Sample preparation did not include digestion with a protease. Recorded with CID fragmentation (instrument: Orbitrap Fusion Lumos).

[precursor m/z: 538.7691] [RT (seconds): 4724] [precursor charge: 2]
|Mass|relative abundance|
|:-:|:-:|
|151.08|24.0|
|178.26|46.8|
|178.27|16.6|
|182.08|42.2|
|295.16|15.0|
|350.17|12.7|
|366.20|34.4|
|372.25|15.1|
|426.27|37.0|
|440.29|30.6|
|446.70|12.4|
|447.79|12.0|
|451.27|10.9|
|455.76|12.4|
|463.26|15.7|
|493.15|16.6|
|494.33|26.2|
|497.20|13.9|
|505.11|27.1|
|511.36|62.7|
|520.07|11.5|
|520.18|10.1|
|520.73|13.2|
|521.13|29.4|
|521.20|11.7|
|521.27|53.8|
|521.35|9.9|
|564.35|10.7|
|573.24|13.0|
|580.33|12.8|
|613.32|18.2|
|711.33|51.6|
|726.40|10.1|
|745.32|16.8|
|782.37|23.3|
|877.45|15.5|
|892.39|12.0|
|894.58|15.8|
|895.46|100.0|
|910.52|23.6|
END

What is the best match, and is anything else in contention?
YFGETIALY (firm)

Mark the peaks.
  895.46 b8
  711.33 b6
  182.08 y1
  366.20 y3
  782.37 b7
  877.45 b8-H2O
  295.16 y2
  497.20 b4
  580.33 y5

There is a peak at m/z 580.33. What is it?
m/z 580.33 represents y5, namely the last 5 residues (TIALY), charge 1+.

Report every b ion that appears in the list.
b4, b6, b7 and b8.

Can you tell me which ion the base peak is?
m/z 895.46 is labelled b8, which refers to the first 8 residues (YFGETIAL), charge 1+.

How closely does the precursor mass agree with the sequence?
Referenced to the computed m/z of 538.7686, the error is +1.0 ppm.